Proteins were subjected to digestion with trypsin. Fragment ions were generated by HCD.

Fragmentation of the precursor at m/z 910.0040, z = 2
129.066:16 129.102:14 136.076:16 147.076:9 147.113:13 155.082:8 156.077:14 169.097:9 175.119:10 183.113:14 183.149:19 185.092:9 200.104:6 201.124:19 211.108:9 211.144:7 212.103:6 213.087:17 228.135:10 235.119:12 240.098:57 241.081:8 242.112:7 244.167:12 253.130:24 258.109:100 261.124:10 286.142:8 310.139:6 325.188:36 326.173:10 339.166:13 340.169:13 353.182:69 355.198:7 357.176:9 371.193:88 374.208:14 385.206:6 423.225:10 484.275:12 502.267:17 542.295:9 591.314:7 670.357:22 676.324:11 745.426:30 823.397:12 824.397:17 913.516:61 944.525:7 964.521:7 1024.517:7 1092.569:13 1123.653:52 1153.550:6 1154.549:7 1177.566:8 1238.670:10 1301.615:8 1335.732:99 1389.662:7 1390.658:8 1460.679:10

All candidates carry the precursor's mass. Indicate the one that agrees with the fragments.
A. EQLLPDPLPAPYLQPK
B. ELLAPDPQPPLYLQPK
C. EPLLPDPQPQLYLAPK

A, which is EQLLPDPLPAPYLQPK. Matches (b and y ions) = 10 for A, 2 for B and 2 for C.

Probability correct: 0.99
Fragment matches:
- y1, 147.11
- y2, 244.17
- y6, 745.43
- y8, 913.52
- y10, 1123.65
- y11, 1238.67
- y12, 1335.73
- b2, 258.11
- b3, 371.19
- b4, 484.28
- y1-H2O, 129.10
- y3-NH3, 355.20
- b2-H2O, 240.10
- b2-NH3, 241.08
- b3-H2O, 353.18
- int(PA), 169.10
- int(LP-CO), 183.15
- int(PD-CO), 185.09
- int(LP), 211.14
- int(PD), 213.09
- int(PY), 261.12
- int(PDP), 310.14
- int(LPD), 326.17
- int(PYL), 374.21
- int(LPDP), 423.23
- int(PYLQ), 502.27
- int(PAPYL), 542.30
- int(PDPLPA), 591.31
- int(PAPYLQ), 670.36
- imm. Y, 136.08